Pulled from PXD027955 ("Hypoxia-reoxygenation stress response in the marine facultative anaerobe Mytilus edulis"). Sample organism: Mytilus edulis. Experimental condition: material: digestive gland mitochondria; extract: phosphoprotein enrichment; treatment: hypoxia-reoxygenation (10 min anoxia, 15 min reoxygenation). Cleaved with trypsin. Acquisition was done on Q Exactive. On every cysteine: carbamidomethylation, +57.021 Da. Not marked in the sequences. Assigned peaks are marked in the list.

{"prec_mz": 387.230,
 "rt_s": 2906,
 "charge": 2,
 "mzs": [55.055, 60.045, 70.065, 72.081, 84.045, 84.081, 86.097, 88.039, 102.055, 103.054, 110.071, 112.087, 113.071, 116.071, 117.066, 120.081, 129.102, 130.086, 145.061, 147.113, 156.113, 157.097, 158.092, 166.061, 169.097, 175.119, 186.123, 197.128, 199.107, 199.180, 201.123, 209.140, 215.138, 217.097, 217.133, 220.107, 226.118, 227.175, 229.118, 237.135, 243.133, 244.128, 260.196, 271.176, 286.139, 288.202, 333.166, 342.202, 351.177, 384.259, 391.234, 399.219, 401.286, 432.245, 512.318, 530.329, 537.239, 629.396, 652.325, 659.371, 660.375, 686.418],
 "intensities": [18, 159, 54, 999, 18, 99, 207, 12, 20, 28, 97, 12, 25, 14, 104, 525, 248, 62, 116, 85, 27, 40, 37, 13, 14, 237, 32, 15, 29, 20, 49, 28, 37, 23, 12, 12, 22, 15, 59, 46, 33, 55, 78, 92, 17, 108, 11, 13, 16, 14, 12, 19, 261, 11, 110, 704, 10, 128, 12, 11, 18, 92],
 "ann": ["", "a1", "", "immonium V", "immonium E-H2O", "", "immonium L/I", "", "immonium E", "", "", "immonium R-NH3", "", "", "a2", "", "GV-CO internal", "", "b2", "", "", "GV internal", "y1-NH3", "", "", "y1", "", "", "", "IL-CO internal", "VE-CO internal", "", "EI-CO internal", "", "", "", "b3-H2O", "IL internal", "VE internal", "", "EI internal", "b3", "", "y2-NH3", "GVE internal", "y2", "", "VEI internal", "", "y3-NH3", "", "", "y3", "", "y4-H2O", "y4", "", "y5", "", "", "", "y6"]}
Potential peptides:
  SGVEILR (confidence 99%)
Mods: none | Molecular formula: C33H60N10O11 | Theoretical neutral mass: 772.4443 Da | Cleavages seen: 6 of 6 | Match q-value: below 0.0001 | Protein: Uncharacterized protein (MEDL_51380, A0A8S3UDI1) | Residues: 1055-1061 | Neutral mass: 772.445 Da | Stretches of unproven order: none